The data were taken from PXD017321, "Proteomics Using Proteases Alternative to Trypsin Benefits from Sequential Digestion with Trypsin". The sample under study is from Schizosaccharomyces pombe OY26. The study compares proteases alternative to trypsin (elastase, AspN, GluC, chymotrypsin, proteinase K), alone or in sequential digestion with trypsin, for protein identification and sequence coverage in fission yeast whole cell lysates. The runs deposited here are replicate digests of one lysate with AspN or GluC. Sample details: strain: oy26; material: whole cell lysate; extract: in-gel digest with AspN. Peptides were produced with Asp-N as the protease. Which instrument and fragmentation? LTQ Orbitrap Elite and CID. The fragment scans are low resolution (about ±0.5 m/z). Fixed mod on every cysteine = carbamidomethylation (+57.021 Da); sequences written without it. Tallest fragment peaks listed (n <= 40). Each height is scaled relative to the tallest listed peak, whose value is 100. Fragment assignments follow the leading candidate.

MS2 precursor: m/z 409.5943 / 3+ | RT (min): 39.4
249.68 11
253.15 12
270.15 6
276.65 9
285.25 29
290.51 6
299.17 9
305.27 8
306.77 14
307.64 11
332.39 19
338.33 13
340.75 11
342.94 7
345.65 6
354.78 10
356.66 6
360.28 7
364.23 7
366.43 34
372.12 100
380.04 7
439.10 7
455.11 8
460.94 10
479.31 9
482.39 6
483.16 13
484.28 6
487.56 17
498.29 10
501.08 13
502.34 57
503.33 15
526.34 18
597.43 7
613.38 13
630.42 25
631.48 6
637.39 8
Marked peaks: 502.34 = y4, 630.42 = y5 +Q, 479.31 = y9²⁺, 372.12 = y10³⁺ +R, 270.15 = b2 +LR, 455.11 = b4 +KG, 526.34 = b5 +A, 597.43 = b6 +A, 299.17 = b6²⁺, 253.15 = b2-NH3, 503.33 = y4 M+1, 631.48 = y5 M+1
Possible sequences:
- LRKGAAQLRTL, confident
Precursor error: -0.7 ppm
Share of listed intensity explained: 46%
Bonds covered: 6 of 10
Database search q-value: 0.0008
From protein: Large ribosomal subunit protein uL2C (rpl803, P0CT72)
Taxon: Schizosaccharomyces pombe
Measured neutral mass: 1225.761 Da
Stretches of unproven order: K3-G4, L8-L11